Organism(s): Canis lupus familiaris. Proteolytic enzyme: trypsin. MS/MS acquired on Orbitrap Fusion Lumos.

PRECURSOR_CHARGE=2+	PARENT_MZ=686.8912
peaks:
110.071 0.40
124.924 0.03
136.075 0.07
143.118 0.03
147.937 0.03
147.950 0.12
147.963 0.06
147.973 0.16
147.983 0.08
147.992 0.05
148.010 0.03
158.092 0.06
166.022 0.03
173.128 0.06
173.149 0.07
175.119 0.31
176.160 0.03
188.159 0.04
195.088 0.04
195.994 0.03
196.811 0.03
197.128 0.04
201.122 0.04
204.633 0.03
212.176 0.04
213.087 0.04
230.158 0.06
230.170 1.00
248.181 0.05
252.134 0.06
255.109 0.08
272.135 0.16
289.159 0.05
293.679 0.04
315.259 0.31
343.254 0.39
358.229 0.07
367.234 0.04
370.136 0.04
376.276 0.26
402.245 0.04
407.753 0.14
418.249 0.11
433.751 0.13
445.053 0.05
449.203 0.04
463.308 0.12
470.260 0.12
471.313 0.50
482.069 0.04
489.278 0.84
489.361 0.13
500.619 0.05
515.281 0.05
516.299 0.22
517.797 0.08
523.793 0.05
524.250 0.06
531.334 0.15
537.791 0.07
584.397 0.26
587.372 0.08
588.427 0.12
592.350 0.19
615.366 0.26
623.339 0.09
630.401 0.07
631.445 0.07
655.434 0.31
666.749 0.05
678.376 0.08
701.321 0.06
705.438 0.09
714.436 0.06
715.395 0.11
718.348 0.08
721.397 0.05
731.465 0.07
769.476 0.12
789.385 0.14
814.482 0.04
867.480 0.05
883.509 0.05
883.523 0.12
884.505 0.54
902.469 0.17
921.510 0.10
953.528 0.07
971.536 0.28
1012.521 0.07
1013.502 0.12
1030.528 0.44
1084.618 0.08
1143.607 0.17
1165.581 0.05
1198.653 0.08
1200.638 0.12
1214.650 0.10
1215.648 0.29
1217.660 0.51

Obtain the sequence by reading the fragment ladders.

The neutral mass calculated from the precursor m/z 686.8912 and charge 2+ is 1371.768 Da.

y series, C-terminal end first, starting from the mass of water plus a proton (19.018):
y1 175.119: +156.101 = R
y2 289.159: +114.040 = N
y3 402.245: +113.086 = L/I
y4 489.278: +87.033 = S
y6 718.348: +229.070 = a gap consistent with D + N
y7 789.385: +71.037 = A
y8 902.469: +113.084 = L/I
y9 1030.528: +128.059 = Q
Final y -> MH+: 342.25 = L/I with the terminal +229.16

b series, read from the N-terminus, beginning at a proton (1.007):
b1 343.254: +342.247 = L/I with the terminal +229.16
b2 471.313: +128.059 = Q
b3 584.397: +113.084 = L/I
b4 655.434: +71.037 = A
b5 769.476: +114.042 = N
b6 884.505: +115.029 = D
b7 971.536: +87.031 = S
b8 1084.618: +113.082 = L/I
b9 1198.653: +114.035 = N
Remainder from the last b ion to MH+ minus water: 156.11 = R

Spectrum assigned to [+229.1629]-IQLANDSINR (calc. 1371.767 Da). The ladders do not distinguish L from I.

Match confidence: 99%
Labelled peaks: 158.092 is y1-NH3 | 173.128 is int. SI-CO | 175.119 is y1 | 201.122 is int. SI | 230.170 is tag ion | 272.135 is y2-NH3 | 289.159 is y2 | 315.259 is a1 | 343.254 is b1 | 402.245 is y3 | 471.313 is b2 | 489.278 is y4 | 584.397 is b3 | 655.434 is b4 | 678.376 is prec-NH3++ | 701.321 is y6-NH3 | 718.348 is y6 | 769.476 is b5 | 789.385 is y7 | 867.480 is b6-NH3 | 884.505 is b6 | 902.469 is y8 | 953.528 is b7-H2O | 971.536 is b7 | 1012.521 is y9-H2O | 1013.502 is y9-NH3 | 1030.528 is y9 | 1084.618 is b8 | 1198.653 is b9